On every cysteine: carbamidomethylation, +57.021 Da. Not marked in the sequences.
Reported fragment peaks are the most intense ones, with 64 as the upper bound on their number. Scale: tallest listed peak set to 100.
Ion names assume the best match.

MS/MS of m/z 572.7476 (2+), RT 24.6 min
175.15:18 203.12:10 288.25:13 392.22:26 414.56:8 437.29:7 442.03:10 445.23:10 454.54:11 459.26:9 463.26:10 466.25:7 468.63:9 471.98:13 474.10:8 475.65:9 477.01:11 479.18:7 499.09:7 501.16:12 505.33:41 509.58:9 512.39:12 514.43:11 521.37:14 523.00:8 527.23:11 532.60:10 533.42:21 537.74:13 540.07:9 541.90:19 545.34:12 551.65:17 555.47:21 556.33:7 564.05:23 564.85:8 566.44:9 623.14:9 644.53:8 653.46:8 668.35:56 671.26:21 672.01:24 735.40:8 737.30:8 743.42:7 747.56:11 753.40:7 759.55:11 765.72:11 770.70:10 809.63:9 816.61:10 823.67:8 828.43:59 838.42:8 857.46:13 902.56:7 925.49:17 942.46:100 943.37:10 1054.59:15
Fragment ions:
- y3, 392.22
- y4, 505.33
- y5, 668.35
- y6, 828.43
- y7, 942.46
- y7^2, 471.98
- b2, 203.12
- b6, 753.40
- b4-H2O, 459.26
- b6-H2O, 735.40
- y1 or a2, 175.15
- prec-H2O^2, 564.05
- y7 isotope, 943.37
Call: TTNCYLCGR
Estimated confidence: confident, 99%
Alternative assignments: none
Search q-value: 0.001

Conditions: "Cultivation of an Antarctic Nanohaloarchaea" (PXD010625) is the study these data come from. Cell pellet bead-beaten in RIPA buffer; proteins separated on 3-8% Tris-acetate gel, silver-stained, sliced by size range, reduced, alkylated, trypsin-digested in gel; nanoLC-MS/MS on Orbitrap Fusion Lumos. Conditions of this sample: run type: fraction series; organism: Candidatus Nanohaloarchaeum antarcticus with Halorubrum lacusprofundi (enrichment co-culture); material: cells (whole cell protein extract); extract: SDS-PAGE gel slice, in-gel trypsin digest; fraction: gel slice 175-315 kDa. The sample was digested using trypsin. Instrument for these spectra: Orbitrap Fusion Lumos. Fragment m/z values are accurate only to about 0.5.